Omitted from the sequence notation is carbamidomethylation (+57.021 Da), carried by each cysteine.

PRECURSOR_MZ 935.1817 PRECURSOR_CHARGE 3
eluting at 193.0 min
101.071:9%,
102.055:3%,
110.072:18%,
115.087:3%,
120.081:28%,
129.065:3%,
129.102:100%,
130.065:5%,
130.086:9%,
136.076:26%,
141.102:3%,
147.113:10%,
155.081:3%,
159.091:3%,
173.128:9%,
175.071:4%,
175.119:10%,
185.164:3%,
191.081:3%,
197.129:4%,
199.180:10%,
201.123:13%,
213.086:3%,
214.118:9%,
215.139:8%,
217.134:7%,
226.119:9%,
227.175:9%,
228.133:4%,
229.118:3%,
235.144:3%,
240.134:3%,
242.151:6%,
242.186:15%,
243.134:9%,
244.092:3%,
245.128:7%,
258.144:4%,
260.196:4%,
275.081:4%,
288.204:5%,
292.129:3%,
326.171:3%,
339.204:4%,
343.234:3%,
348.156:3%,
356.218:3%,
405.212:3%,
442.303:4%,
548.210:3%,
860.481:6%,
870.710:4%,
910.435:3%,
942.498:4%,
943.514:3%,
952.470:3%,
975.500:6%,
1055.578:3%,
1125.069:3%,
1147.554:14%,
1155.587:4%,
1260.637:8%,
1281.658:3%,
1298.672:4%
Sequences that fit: {"LKTVLELQYVLDKLGDDEVRTDLK": "90%"}
Modifications: none | Error: -5.2 ppm | Intensity explained: 46% | From protein: Caprin-1 (CAPRIN1, Q14444) | Measured neutral mass: 2802.523 Da
What each peak is:
101.07,Q immonium
102.06,E immonium
129.10,y1-18
130.09,y1-17
136.08,Y immonium
147.11,y1
242.19,b2
260.20,y2
343.23,b3
356.22,int. LEL
405.21,int. LQY
442.30,b4
860.48,y7
975.50,y8
1125.07,y19(2+)
1147.55,y10
1260.64,y11

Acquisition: Derived from Homo sapiens. Experimental condition: material: primary fibroblasts; treatment: untreated control; extract: nuclear protein fraction; method: LC-MS/MS Q Exactive, data-dependent, label-free. The digesting enzyme was trypsin. Tandem mass spectra were obtained by HCD.